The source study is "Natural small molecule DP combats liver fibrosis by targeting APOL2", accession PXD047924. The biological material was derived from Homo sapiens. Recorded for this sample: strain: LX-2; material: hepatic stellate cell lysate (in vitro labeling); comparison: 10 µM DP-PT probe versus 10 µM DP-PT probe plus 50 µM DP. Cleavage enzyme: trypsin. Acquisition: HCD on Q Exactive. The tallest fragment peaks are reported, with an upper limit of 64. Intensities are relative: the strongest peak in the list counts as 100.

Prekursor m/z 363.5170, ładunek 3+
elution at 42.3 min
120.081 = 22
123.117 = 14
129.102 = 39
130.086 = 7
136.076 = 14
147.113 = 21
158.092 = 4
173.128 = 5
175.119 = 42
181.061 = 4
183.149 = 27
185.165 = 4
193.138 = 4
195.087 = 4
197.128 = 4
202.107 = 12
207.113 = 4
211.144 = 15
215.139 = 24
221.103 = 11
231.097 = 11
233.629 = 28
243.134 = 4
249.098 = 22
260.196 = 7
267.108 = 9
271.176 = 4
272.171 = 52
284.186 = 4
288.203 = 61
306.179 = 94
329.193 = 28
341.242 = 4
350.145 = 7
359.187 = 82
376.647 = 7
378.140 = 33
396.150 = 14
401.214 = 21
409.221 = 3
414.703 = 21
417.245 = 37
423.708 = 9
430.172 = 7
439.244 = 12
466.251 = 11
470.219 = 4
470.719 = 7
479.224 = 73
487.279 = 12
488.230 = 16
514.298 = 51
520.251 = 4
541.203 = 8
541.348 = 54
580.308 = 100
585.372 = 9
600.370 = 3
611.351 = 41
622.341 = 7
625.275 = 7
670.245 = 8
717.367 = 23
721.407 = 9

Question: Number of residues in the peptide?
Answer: Its length is 8 residues.

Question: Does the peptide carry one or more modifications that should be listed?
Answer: None.

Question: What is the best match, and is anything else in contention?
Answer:
- LEEHYELR (99%)

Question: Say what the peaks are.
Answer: 580.308 (y4), 359.187 (y5++), 479.224 (y7-H2O++), 288.203 (y2), 175.119 (y1), 417.245 (y3), 378.140 (int EEH-H2O), 215.139 (a2), 717.367 (y5), 414.703 (y6-H2O++), 488.230 (y7++), 136.076 (imm. Y), 396.150 (int EEH), 423.708 (y6++), 430.172 (int EHY), 271.176 (y2-NH3), 158.092 (y1-NH3), 243.134 (b2)

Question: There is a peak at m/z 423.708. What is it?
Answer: The identity of the m/z 423.708 peak is y6++: the last 6 residues (EHYELR), charge 2+.

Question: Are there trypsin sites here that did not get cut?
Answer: No.

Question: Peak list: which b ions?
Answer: b2.